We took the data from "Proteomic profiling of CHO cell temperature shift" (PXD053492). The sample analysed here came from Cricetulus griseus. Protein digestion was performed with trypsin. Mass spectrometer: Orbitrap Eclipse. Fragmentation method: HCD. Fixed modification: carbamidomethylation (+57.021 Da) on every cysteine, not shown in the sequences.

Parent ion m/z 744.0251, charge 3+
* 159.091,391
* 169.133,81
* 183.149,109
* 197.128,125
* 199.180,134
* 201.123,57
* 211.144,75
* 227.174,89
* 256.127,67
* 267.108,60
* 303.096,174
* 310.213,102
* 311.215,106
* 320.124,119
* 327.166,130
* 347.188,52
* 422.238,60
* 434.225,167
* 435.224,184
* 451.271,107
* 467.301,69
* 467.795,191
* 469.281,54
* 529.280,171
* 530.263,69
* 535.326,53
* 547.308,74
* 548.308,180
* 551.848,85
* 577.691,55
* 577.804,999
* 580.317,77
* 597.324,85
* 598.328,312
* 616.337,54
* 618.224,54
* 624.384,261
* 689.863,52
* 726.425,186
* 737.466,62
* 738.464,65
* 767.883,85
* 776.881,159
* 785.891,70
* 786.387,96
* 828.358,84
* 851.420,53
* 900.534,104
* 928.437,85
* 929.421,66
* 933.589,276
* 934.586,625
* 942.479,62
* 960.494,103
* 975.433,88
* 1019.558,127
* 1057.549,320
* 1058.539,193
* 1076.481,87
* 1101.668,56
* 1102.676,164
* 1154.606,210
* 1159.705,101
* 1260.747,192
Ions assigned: y11 2+ = 577.80 | y10 = 1057.55 | y11 = 1154.61 | y10 2+ = 529.28 | y9 = 960.49 | b9 = 975.43 | b10 = 1076.48 | b8 = 828.36 | y9-H2O = 942.48 | b6 = 618.22
Putative peptide: AAGEECPLFTPPGGETLEQVK (0.90)
Chemical formula: C97H152N24O34S
Theoretical neutral mass: 2229.0623 Da
Intensity explained: 24%
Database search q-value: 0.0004
Taxon: Cricetulus griseus
Order not shown by the fragments: A1-C6, P7-L8, G13-K21